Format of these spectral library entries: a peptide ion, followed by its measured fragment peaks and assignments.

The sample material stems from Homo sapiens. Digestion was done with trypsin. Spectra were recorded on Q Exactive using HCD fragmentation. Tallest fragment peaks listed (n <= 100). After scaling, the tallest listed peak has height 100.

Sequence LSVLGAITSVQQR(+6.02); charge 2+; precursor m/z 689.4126
100.949	1	?
101.071	2	immonium Q
104.052	2	?
107.277	1	?
107.285	5	?
107.396	2	?
110.071	1	?
119.850	2	?
120.081	3	?
136.076	5	?
137.115	1	?
157.132	1	?
159.113	3	int SV-CO
171.113	3	int LG
173.129	4	a2
181.139	8	y1
183.113	6	b2-H2O
185.165	8	int VL-CO
187.108	4	int SV
187.144	2	int IT-CO
197.129	2	int IT-H2O
201.124	16	b2
213.160	4	int VL
215.140	3	int IT
217.133	1	?
228.133	1	int VQ
237.133	2	?
237.159	2	?
242.150	9	int LGA
245.127	1	?
249.160	7	?
254.186	1	?
255.171	3	?
270.180	3	int VLG
277.155	5	?
282.181	52	b3-H2O
292.172	2	y2-NH3
296.199	2	?
297.154	2	int SVQ-H2O
300.192	21	b3
309.198	5	y2
311.171	3	?
315.164	2	int SVQ
326.206	1	?
327.239	4	?
329.181	1	?
339.203	10	?
341.219	3	int VLGA
353.219	2	?
355.234	4	int LGAI
357.214	3	int SVLG
358.212	1	?
368.254	1	?
385.281	5	a4
390.240	2	?
402.219	1	?
403.204	1	?
409.280	1	?
410.240	17	y7-H2O^2
413.278	2	b4
420.231	2	y3-NH3
424.254	2	?
428.251	4	?
437.257	8	y3
452.285	1	b5-H2O
461.271	2	?
478.297	1	?
496.314	2	?
511.291	2	?
513.342	3	a6
523.325	8	b6-H2O
536.326	7	y4
538.790	1	?
541.334	5	b6
606.345	2	?
623.357	21	y5
680.380	1	?
707.384	2	y6-NH3
718.366	3	?
723.399	2	?
724.405	60	y6
767.415	1	?
787.473	2	?
831.451	2	?
837.490	40	y7
888.530	3	?
889.519	1	?
908.527	25	y8
914.482	1	?
947.534	2	y9-H2O
948.529	3	y9-NH3
964.547	3	?
965.548	100	y9
987.580	1	?
1061.624	2	?
1075.567	2	?
1078.632	33	y10
1142.630	2	?
1177.698	4	y11
1264.741	2	y12
Confidence: almost certain